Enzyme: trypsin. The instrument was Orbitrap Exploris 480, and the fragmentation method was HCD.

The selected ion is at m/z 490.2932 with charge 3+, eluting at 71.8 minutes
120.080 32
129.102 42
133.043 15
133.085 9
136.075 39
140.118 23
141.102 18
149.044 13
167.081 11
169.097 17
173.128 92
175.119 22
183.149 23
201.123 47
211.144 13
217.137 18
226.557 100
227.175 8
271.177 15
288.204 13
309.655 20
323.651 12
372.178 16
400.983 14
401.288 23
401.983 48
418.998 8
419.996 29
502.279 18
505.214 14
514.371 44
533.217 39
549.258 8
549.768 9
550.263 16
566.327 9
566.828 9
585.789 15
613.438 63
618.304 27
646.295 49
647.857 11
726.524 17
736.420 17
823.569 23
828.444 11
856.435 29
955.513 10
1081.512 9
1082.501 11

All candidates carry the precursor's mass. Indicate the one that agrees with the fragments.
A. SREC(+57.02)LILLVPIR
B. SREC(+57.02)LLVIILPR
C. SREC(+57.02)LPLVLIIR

Chosen: C (SREC(+57.02)LPLVLIIR). The counts of b and y ions that match are 6 for A, 5 for B and 13 for C.

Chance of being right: 99%
Fragment matches: C(cam) immonium at 133.043 | y1 at 175.119 | y2-NH3 at 271.177 | y2 at 288.204 | b5++ at 323.651 | b6++ at 372.178 | y3 at 401.288 | y4 at 514.371 | b4 at 533.217 | y5 at 613.438 | a5 at 618.304 | b5 at 646.295 | y6 at 726.524 | y7 at 823.569 | a7 at 828.444 | b7 at 856.435 | b8 at 955.513